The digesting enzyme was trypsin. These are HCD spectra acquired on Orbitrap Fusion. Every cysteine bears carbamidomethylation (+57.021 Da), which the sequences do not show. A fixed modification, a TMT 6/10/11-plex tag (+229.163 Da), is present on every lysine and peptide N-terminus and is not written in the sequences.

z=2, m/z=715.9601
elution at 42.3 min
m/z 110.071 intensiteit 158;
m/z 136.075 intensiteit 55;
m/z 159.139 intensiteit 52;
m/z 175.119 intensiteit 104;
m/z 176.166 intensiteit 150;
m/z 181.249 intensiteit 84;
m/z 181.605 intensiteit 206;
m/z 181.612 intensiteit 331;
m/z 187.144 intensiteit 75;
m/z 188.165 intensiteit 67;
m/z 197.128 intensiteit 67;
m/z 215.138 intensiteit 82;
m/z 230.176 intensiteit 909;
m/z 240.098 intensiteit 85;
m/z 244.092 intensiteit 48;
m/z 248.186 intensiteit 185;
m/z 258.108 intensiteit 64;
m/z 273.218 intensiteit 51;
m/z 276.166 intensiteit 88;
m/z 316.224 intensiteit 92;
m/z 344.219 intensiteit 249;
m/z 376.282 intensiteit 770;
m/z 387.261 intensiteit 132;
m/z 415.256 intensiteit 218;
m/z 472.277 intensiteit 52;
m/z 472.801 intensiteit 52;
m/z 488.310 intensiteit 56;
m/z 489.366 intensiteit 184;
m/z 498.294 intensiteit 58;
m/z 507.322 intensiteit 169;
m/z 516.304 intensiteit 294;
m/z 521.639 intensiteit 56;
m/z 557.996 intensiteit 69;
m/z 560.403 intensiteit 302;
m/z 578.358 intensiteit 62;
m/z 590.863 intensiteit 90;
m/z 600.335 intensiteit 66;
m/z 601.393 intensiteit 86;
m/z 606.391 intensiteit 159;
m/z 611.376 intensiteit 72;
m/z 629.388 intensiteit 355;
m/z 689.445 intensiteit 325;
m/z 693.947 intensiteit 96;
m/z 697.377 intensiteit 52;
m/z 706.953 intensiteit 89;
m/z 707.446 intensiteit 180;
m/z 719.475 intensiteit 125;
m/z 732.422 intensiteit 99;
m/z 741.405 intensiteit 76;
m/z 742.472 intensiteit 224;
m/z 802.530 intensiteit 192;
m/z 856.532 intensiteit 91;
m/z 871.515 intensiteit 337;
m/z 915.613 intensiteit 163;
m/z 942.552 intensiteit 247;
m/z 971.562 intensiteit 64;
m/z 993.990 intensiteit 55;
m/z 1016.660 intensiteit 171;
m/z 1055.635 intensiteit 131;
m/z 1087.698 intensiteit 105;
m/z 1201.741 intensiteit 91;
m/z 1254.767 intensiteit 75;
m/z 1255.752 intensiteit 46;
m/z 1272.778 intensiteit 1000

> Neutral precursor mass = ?
The expression (m/z − 1.00728) × 2 evaluates to 1429.906 Da.

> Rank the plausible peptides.
NATLIEAIK [confident, 99%]

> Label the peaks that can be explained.
ion	m/z
a(1)	316.224
b(1)	344.219
y(1)	376.282
a(2)	387.261
b(2)	415.256
a(3)	488.310
y(2)	489.366
b(3)-H2O	498.294
b(3)	516.304
y(3)	560.403
a(4)	601.393
b(4)-H2O	611.376
b(4)	629.388
y(4)	689.445
p-H2O++	706.953
p-NH3++	707.446
b(5)	742.472
y(5)	802.530
b(6)	871.515
y(6)	915.613
b(7)	942.552
y(7)	1016.660
b(8)	1055.635
y(8)	1087.698

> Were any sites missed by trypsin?
Zero missed sites.

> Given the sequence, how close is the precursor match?
The mass error is +10.2 ppm, as the calculated m/z is 715.9528.